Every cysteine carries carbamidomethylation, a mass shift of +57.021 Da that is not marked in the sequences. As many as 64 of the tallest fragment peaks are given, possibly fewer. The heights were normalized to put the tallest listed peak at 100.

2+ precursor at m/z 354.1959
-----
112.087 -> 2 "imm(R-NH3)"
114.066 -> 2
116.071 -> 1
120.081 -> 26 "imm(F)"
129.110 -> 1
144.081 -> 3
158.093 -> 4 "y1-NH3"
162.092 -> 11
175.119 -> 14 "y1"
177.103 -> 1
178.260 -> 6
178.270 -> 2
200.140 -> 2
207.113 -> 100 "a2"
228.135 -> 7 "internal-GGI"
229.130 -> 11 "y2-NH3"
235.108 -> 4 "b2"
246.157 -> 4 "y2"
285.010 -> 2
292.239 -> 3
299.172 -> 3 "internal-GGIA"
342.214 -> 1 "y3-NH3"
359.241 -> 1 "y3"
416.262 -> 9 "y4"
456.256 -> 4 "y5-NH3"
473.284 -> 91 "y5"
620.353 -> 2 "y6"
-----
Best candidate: SFGGIAR
P(correct): 99%
Mods: none
Calculated mass: 706.3762 Da
Mass error: +1.4 ppm
Share of listed intensity explained: 89%
Bonds covered: 6 of 6
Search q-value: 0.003
Protein match: Protein translocase subunit SecA (secA, Q2K3R7)
Position in protein: 3-9
Species: Rhizobium etli

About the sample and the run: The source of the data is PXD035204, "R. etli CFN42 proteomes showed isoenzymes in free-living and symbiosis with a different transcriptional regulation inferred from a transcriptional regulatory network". Sample organism: Rhizobium etli CFN 42. The sample: strain: CFN42; material: free-living cells; setting: free-living culture; time: 6 h growth; medium: minimal medium with ammonium chloride and succinate. The protein sample was treated with trypsin for digestion. Spectra were acquired by HCD fragmentation; the instrument was LTQ.